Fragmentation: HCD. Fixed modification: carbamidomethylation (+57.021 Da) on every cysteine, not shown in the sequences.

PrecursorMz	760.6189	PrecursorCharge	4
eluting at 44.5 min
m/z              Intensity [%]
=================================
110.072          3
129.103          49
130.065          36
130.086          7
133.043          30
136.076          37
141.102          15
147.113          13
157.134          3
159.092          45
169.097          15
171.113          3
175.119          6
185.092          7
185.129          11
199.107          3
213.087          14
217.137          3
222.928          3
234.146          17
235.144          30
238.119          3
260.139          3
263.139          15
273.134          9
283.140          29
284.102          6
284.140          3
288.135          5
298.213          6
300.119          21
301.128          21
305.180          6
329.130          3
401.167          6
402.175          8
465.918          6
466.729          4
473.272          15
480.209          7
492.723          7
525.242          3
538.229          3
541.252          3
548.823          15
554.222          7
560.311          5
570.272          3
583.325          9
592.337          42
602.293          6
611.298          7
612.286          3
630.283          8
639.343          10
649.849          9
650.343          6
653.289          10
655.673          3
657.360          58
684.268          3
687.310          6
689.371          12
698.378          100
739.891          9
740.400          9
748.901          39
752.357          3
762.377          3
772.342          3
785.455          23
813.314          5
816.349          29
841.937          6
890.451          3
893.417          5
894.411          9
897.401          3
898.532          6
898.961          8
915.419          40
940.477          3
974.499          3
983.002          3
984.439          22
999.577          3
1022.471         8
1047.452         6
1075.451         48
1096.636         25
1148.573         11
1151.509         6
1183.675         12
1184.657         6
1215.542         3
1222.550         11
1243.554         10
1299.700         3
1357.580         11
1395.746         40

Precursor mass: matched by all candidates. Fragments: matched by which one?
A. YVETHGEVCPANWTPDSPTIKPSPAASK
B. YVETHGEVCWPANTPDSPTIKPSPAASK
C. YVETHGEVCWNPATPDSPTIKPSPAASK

Chosen: A (YVETHGEVCPANWTPDSPTIKPSPAASK).

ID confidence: 0.99
Matched peaks: [(110.07, "Imm-H"), (129.10, "y1-H2O"), (130.09, "y1-NH3"), (133.04, "Imm-C(cam)"), (136.08, "Imm-Y"), (141.10, "int(PA-CO)"), (147.11, "y1"), (159.09, "Imm-W"), (169.10, "int(PA)"), (171.11, "int(TP-CO)"), (185.09, "int(SP)"), (199.11, "int(TP)"), (213.09, "int(PD)"), (234.15, "y2"), (235.14, "a2"), (260.14, "int(WT-CO)"), (263.14, "b2"), (273.13, "int(NW-CO)"), (283.14, "int(PAN)"), (288.14, "int(WT)"), (300.12, "int(PDS)"), (301.13, "int(NW)"), (305.18, "y3"), (329.13, "int(CPA)"), (401.17, "int(TPDS)"), (402.18, "int(NWT)"), (465.92, "y14+++"), (473.27, "y5"), (538.23, "b9++"), (548.82, "y11++"), (560.31, "y6"), (583.33, "y12-H2O++"), (592.34, "y12++"), (602.29, "a5"), (612.29, "b5-H2O"), (630.28, "b5"), (639.34, "y7-H2O"), (649.85, "y13++"), (655.67, "y19+++"), (657.36, "y7"), (687.31, "b6"), (689.37, "y14-H2O++"), (698.38, "y14++"), (739.89, "y15-H2O++"), (740.40, "y15-NH3++"), (748.90, "y15++"), (772.34, "b13++"), (785.46, "y8"), (816.35, "b7"), (841.94, "y16++"), (890.45, "y17-NH3++"), (897.40, "b8-H2O"), (898.53, "y9"), (898.96, "y17++"), (915.42, "b8"), (974.50, "y19-NH3++"), (983.00, "y19++"), (999.58, "y10"), (1047.45, "a9"), (1075.45, "b9"), (1096.64, "y11"), (1183.68, "y12"), (1215.54, "a11"), (1243.55, "b11"), (1357.58, "b12"), (1395.75, "y14")]